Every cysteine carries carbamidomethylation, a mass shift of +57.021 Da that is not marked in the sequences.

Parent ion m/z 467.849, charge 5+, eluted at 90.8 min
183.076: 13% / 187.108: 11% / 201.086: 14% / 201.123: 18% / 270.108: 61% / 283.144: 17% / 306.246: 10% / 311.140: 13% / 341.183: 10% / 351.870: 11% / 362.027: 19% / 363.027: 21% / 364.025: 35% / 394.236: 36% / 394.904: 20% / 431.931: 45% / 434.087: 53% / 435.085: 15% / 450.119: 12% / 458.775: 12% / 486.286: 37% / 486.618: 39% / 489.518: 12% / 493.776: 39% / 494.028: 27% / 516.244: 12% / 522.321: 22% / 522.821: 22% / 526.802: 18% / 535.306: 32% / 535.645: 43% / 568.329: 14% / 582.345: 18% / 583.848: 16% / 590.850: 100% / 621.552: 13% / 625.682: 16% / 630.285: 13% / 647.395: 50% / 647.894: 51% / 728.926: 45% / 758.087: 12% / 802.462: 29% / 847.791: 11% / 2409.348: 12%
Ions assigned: 590.85 y10^2, 270.11 internal-PGD, 647.89 y11^2 13C, 647.40 y11^2, 728.93 y12^2, 431.93 y11^3, 535.65 y13^3 13C, 486.62 y12^3 13C, 486.29 y12^3, 394.24 y10^3, 535.31 y13^3, 802.46 y13^2, 522.82 y9^2 13C, 522.32 y9^2, 201.12 y2-NH3, 283.14 internal-FY-CO, 625.68 y16^3, 568.33 y14^3, 201.09 b2, 183.08 b2-H2O, 311.14 internal-FY, 516.24 internal-PGDVF
Best hit: EAYPGDVFYLHSRLLERAAK
Posterior probability: 0.90
Modifications: none
Calculated monoisotopic mass: 2334.2121 Da
Matched intensity: 64%
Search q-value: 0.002
From protein: ATP synthase F(1) complex subunit alpha, mitochondrial (Atp5f1a, Q03265)
Taxon: Mus musculus
Order taken from the database: E1-A2, Y3-P4, G5-D6, S12-K20

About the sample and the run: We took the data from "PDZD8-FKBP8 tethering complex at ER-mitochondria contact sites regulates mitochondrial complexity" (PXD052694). Taxonomy: Mus musculus. Proteins were proteolysed with trypsin. Mass spectrometer: Q Exactive.